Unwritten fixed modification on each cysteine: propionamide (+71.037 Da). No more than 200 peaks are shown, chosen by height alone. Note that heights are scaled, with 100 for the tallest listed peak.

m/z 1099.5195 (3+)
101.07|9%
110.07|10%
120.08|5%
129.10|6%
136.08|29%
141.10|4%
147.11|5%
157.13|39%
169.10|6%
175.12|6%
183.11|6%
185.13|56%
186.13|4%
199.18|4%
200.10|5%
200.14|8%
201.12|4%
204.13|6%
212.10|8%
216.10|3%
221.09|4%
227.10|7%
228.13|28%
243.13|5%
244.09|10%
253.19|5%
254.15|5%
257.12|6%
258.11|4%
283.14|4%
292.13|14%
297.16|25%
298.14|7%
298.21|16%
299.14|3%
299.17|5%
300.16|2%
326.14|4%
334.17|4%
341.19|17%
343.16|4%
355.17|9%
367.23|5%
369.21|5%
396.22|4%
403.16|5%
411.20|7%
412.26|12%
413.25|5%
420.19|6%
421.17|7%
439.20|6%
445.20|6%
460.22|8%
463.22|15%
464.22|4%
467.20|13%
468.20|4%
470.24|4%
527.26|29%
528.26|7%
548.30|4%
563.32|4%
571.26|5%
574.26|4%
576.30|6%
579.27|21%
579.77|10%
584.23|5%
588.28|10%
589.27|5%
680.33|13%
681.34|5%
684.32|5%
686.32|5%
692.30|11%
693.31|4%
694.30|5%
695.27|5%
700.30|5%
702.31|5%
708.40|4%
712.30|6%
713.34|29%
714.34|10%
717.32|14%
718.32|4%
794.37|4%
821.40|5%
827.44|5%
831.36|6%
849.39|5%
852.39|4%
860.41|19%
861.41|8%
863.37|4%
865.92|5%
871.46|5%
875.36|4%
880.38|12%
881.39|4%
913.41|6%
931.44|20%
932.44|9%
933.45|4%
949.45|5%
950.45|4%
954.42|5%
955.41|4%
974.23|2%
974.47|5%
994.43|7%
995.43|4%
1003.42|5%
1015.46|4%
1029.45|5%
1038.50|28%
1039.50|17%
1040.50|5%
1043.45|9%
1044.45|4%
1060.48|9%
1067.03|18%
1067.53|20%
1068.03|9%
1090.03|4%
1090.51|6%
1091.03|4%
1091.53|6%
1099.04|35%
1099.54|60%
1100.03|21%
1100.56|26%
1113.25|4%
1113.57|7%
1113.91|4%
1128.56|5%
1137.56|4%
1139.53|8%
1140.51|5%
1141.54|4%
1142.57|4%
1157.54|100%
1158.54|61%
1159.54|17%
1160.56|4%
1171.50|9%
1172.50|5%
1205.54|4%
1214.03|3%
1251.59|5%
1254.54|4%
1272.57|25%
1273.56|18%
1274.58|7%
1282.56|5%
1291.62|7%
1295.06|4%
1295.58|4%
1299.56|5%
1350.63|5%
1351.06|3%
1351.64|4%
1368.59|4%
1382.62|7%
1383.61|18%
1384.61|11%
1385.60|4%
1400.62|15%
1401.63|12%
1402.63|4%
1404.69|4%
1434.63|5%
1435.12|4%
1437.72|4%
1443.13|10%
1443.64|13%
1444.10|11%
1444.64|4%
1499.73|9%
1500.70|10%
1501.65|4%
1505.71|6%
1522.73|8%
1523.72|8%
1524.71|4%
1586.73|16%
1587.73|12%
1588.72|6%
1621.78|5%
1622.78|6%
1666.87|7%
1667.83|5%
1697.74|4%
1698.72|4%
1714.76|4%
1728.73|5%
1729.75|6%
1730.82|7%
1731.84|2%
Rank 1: ALINPAQYQEYYQQSVQDPEAFWGEHGK
Assignment confidence: 0.99
PTMs: none
Formula: C150H210N38O47
Theoretical neutral mass: 3295.5211 Da
Explained intensity: 58%
Bonds covered: 21 of 27
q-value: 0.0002
Observed mass: 3295.537 Da
Peaks accounted for:
mz,ion
147.11,y1+
204.13,y2+
341.19,y3+
470.24,y4+
527.26,y5+
713.34,y6+
860.41,y7+
931.44,y8+
1060.48,y9+
1157.54,y10+
579.27,y10++
1272.57,y11+
1400.62,y12+
1586.73,y14+
1714.76,y15+
1295.06,y21++
1443.13,y24++
185.13,b2+
298.21,b3+
412.26,b4+
708.40,b7+
871.46,b8+
1128.56,b10+
1291.62,b11+
129.10,y1-H2O+
1043.45,y9-NH3+
1139.53,y10-H2O+
1140.51,y10-NH3+
1254.54,y11-H2O+
1382.62,y12-H2O+
1383.61,y12-NH3+
692.30,y12-NH3++
1697.74,y15-NH3+
849.39,y15-NH3++
913.41,y16-NH3++
1434.63,y24-NH3++
563.32,b6-NH3+
157.13,a2+
141.10,int PA-CO
169.10,int PA
200.10,int AQ
200.14,int IN-CO
212.10,int NP
216.10,int QS
227.10,int PE
228.13,int IN
244.09,int QD
257.12,int QQ
258.11,int QE
283.14,int NPA
292.13,int QY
297.16,int PAQ
298.14,int PEA
343.16,int VQD
396.22,int INPA
403.16,int YQE-H2O
411.20,int NPAQ
420.19,int QYQ
421.17,int YQE
460.22,int PAQY
584.23,int YQEY
588.28,int PAQYQ
717.32,int PAQYQE
101.07,immonium Q
110.07,immonium H
120.08,immonium F
136.08,immonium Y
186.13,b2+ M+1
528.26,y5+ M+1
579.77,y10++ M+1
714.34,y6+ M+1
718.32,int PAQYQE M+1
861.41,y7+ M+1
932.44,y8+ M+1
933.45,y8+ M+2
1044.45,y9-NH3+ M+1
1158.54,y10+ M+1
1159.54,y10+ M+2
1160.56,y10+ M+3
1273.56,y11+ M+1
1384.61,y12-NH3+ M+1
1385.60,y12-NH3+ M+2
1401.63,y12+ M+1
1402.63,y12+ M+2
1435.12,y24-NH3++ M+1
1443.64,y24++ M+1
1587.73,y14+ M+1
1588.72,y14+ M+2

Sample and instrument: Protein digestion was performed with trypsin. The spectra were recorded on Q Exactive.